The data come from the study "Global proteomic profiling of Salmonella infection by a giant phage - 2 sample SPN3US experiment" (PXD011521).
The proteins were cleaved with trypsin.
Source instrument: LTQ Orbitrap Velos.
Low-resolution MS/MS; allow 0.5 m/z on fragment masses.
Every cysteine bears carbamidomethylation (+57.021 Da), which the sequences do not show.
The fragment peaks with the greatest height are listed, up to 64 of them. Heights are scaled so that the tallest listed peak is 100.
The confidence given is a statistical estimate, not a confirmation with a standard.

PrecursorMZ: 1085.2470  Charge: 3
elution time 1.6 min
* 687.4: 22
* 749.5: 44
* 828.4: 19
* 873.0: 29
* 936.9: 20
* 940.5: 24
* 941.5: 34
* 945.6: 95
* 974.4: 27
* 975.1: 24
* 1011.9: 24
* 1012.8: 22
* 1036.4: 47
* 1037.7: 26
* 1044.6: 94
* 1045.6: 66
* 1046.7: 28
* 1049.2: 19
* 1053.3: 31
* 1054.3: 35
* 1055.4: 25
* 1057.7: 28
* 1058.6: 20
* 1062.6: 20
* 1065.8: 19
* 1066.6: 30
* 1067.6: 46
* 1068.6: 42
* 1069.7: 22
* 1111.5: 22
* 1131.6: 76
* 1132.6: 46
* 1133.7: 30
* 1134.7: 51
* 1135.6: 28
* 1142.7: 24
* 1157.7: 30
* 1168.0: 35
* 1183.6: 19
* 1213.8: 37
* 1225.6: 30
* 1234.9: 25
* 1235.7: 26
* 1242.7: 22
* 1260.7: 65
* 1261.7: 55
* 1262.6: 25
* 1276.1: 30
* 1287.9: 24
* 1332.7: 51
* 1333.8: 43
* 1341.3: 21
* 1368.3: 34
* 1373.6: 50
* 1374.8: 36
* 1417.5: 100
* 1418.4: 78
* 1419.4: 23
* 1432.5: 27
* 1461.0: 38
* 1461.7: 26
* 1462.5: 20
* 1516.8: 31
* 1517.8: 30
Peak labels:
y6	687.4
y9	1044.6
y10	1131.6
y11	1260.7
y12	1373.6
y13	1516.8
y19++	1036.4
y22++	1213.8
y25++	1417.5
y26++	1461.0
y26+++	974.4
y27+++	1011.9
y28+++	1066.6
b7	828.4
b10	1183.6
y11-H2O	1242.7
y9 iso1	1045.6
y10 iso1	1132.6
y11 iso1	1261.7
y12 iso1	1374.8
y13 iso1	1517.8
Candidate peptides: {"GYLSPYFINKPETGAVE(me)LESPFILLADKK": "70%", "GYLSPYFINKPE(me)TGAVELESPFILLADKK": "15%", "other": "15%"}